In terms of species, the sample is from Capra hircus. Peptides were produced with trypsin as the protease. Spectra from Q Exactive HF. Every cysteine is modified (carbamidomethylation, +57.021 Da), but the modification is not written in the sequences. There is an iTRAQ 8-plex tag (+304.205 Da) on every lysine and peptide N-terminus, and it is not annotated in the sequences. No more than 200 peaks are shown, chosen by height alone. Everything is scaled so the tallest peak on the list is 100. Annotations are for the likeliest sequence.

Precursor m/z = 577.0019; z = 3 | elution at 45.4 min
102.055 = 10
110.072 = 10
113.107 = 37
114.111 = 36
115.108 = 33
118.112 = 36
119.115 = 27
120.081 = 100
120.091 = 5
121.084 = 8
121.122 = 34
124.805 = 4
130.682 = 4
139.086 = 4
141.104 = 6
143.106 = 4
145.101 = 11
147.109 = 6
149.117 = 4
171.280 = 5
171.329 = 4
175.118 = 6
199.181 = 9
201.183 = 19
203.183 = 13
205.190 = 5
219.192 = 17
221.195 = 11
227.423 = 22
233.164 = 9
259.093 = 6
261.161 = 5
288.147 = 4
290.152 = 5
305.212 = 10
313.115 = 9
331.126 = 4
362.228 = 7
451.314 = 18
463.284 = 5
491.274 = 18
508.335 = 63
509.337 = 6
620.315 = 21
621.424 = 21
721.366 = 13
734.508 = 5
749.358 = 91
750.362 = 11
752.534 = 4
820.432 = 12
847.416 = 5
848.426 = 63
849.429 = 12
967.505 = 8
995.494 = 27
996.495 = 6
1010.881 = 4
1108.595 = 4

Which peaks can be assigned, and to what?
[(451.314, "y1 +K"), (508.335, "y2 +G"), (621.424, "y3 +I"), (734.508, "y4 +L"), (362.228, "b1 +G"), (491.274, "b2 +E"), (620.315, "b3 +E"), (749.358, "b4 +E"), (848.426, "b5 +V"), (995.494, "b6 +F"), (1108.595, "b7 +L"), (463.284, "a2"), (721.366, "a4"), (820.432, "a5"), (967.505, "a6"), (233.164, "int FL-CO"), (259.093, "int EE"), (261.161, "int FL"), (102.055, "immonium E"), (305.212, "whole tag"), (113.107, "tag reporter"), (114.111, "tag reporter"), (115.108, "tag reporter"), (118.112, "tag reporter"), (119.115, "tag reporter"), (121.122, "tag reporter"), (509.337, "y2+i"), (750.362, "b4+i"), (849.429, "b5+i"), (996.495, "b6+i")]

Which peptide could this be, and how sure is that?
- GEEEVFLIGK | very high

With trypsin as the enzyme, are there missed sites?
Zero.

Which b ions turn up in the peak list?
b1, b2, b3, b4, b5, b6 and b7.

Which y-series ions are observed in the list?
y1, y2, y3 and y4.